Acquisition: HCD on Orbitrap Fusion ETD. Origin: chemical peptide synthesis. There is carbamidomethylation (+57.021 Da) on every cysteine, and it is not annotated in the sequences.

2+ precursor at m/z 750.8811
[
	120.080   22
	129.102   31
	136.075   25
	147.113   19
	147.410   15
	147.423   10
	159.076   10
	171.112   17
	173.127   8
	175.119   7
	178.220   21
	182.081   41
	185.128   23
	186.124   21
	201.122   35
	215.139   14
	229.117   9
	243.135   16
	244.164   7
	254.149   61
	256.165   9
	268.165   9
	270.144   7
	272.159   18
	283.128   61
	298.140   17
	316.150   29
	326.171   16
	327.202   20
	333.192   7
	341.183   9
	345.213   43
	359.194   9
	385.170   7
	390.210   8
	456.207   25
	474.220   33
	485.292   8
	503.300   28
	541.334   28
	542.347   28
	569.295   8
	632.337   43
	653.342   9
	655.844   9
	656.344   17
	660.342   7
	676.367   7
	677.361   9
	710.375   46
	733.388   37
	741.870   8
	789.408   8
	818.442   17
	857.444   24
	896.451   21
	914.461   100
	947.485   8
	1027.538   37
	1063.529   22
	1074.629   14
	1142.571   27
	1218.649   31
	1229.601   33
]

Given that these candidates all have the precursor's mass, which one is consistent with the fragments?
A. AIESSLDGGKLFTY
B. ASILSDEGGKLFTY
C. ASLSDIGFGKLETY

C = ASLSDIGFGKLETY. Matching b and y ions: 5 for A, 8 for B and 15 for C.

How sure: near certain, 99%
Interpreted peaks: 120.080 is F immonium, 136.075 is Y immonium, 159.076 is b2, 171.112 is internal-IG, 173.127 is internal-SL-CO, 182.081 is y1, 186.124 is internal-GK, 201.122 is internal-SL, 215.139 is internal-LE-CO, 229.117 is internal-DI, 243.135 is internal-LE, 244.164 is a3, 254.149 is b3-H2O, 272.159 is b3, 283.128 is y2, 298.140 is internal-LSD-H2O, 316.150 is internal-LSD, 333.192 is internal-FGK, 341.183 is b4-H2O, 359.194 is b4, 390.210 is internal-GFGK, 456.207 is b5-H2O, 474.220 is b5, 569.295 is b6-H2O, 653.342 is y5, 660.342 is b13++, 710.375 is y6, 741.870 is prec-H2O++, 857.444 is y7, 896.451 is y8-H2O, 914.461 is y8, 1027.538 is y9, 1142.571 is y10, 1218.649 is b12, 1229.601 is y11